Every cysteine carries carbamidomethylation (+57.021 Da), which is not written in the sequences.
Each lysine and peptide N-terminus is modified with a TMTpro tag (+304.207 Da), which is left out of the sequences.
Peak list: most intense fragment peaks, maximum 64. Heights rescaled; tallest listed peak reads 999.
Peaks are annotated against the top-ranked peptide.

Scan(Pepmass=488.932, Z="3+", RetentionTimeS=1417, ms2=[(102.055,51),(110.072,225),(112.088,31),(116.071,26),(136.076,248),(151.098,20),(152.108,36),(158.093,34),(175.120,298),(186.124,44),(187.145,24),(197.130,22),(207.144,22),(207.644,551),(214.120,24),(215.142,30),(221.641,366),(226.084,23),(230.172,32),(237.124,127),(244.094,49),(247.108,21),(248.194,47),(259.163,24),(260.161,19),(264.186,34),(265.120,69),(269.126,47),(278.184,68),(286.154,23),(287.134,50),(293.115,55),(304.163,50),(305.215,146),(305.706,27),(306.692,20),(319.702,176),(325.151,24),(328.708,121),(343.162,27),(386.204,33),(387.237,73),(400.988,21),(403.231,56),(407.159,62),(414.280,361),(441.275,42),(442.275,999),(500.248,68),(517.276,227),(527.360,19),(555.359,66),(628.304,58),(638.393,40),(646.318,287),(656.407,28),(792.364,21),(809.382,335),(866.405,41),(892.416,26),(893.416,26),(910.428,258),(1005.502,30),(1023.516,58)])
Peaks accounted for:
  175.120 y1
  304.163 y2
  403.231 y3
  517.276 y4
  646.318 y5
  809.382 y6
  910.428 y7
  1023.516 y8
  442.275 b1
  221.641 b1^2
  555.359 b2
  278.184 b2^2
  656.407 b3
  328.708 b3^2
  158.093 y1-NH3
  286.154 y2-H2O
  287.134 y2-NH3
  386.204 y3-NH3
  500.248 y4-NH3
  628.304 y5-H2O
  892.416 y7-H2O
  1005.502 y8-H2O
  638.393 b3-H2O
  319.702 b3-H2O^2
  414.280 a1
  527.360 a2
  186.124 internal NV-CO
  187.145 internal LT-CO
  197.130 internal LT-H2O
  214.120 internal NV
  215.142 internal LT
  226.084 internal EN-H2O
  237.124 internal TY-CO
  244.094 internal EN
  247.108 internal TY-H2O
  265.120 internal TY
  293.115 internal YE
  325.151 internal ENV-H2O
  343.162 internal ENV
  407.159 internal YEN
  102.055 imm. E
  110.072 imm. H
  112.088 imm. R-NH3
  136.076 imm. Y
  305.215 tag ion
  893.416 y7-H2O 13C
Possible sequences:
1. HLTYENVER - 0.99
Chemical formula: C58[13C]7H102N16[15N]2O20
Residues whose order the peaks leave open: none

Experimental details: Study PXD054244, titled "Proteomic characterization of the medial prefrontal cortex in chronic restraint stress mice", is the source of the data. Organism(s): Mus musculus. The sample: material: medial prefrontal cortex. Proteolytic enzyme: trypsin. Instrument for these spectra: Orbitrap Fusion Lumos.